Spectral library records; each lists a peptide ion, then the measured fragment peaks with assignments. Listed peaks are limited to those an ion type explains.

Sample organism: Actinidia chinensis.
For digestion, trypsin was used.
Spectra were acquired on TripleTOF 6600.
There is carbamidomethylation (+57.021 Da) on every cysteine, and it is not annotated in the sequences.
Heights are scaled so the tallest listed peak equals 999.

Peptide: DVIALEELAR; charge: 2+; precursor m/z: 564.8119
pk 157.135 59 "internal IA-28"
pk 175.118 83 "y1"
pk 185.130 36 "internal IA"
pk 187.107 225 "a2"
pk 215.103 396 "b2"
pk 328.186 202 "b3"
pk 359.245 36 "y3"
pk 399.224 178 "b4"
pk 488.280 130 "y4"
pk 512.301 95 "b5"
pk 617.325 284 "y5"
pk 730.410 532 "y6"
pk 770.395 36 "b7"
pk 801.447 999 "y7"
pk 914.535 510 "y8"
P(correct): 90%

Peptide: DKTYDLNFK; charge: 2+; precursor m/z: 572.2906
pk 120.083 40 "imm F"
pk 129.102 320 "y1-18"
pk 147.110 147 "y1"
pk 226.121 111 "b2-18"
pk 244.128 187 "b2"
pk 345.176 147 "b3"
pk 508.234 53 "b4"
pk 514.767 53 "y8^2"
pk 521.310 67 "y4"
pk 636.339 120 "y5"
pk 799.394 293 "y6"
pk 882.440 93 "y7-18"
pk 900.441 999 "y7"
pk 1011.491 64 "y8-17"
pk 1012.502 67 "y8-17 M+1"
P(correct): 99%

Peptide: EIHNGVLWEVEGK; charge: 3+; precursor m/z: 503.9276
pk 159.092 152 "imm W"
pk 204.131 114 "y2"
pk 243.136 57 "b2"
pk 300.169 76 "internal LW"
pk 315.162 76 "y3-18"
pk 333.182 159 "y3"
pk 432.245 323 "y4"
pk 543.281 114 "y5-18"
pk 551.257 80 "b5"
pk 561.285 999 "y5"
pk 622.335 114 "a6"
pk 632.313 364 "b6-18"
pk 650.325 629 "b6"
pk 745.395 129 "b7-18"
pk 747.367 197 "y6"
pk 763.416 419 "b7"
pk 860.450 399 "y7"
pk 1078.536 38 "b9"
P(correct): 99%

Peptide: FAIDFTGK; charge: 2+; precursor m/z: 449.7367
pk 120.084 348 "imm F"
pk 147.116 64 "y1"
pk 191.120 268 "a2"
pk 219.115 316 "b2"
pk 452.255 110 "y4"
pk 567.280 347 "y5"
pk 680.363 999 "y6"
pk 751.403 332 "y7"
P(correct): 98%

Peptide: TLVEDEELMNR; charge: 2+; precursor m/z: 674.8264
pk 187.145 719 "a2"
pk 201.122 152 "internal VE-28"
pk 215.140 656 "b2"
pk 229.119 76 "internal VE"
pk 314.206 253 "b3"
pk 374.118 51 "internal EDE"
pk 445.186 51 "y7-17^2"
pk 533.289 126 "y4"
pk 567.763 101 "y9^2"
pk 662.332 177 "y5"
pk 791.360 128 "y6"
pk 906.397 532 "y7"
pk 929.434 51 "b8"
pk 1017.430 177 "y8-18"
pk 1018.401 101 "y8-17"
pk 1035.443 999 "y8"
pk 1134.512 989 "y9"
P(correct): 99%